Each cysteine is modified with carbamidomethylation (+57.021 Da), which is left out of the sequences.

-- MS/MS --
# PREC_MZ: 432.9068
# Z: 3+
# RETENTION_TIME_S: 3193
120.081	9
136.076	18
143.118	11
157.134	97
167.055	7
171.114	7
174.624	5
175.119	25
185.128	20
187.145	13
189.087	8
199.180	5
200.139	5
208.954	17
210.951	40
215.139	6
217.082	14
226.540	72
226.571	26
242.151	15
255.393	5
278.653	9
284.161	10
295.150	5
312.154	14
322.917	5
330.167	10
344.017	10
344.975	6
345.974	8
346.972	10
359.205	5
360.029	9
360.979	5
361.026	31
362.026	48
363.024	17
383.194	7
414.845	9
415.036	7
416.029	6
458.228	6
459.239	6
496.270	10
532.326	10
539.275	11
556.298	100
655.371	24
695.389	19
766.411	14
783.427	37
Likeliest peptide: ALDTIQVPFHR
Match confidence: very high
Formula: C59H93N17O16
Explained intensity: 48%
Backbone bonds with an ion: 5 of 10
Order not fixed by the main ion series: A1-L2, D3-I5, P8-H10
Marked peaks: 175.12: y1; 556.30: y4; 278.65: y4^2+; 655.37: y5; 783.43: y6; 185.13: b2; 295.15: y2-NH3; 539.28: y4-NH3; 383.19: b4-H2O; 157.13: a2; 187.15: int. TI-CO; 189.09: int. DT-CO; 215.14: int. TI; 217.08: int. DT; 242.15: int. IQ; 312.15: int. LDT-H2O; 330.17: int. LDT; 458.23: int. DTIQ; 120.08: imm. F

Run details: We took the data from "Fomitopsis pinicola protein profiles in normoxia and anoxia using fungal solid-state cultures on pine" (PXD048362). Sample origin: Fomitopsis pinicola. Digestion: trypsin. MS used: Orbitrap Exploris 480.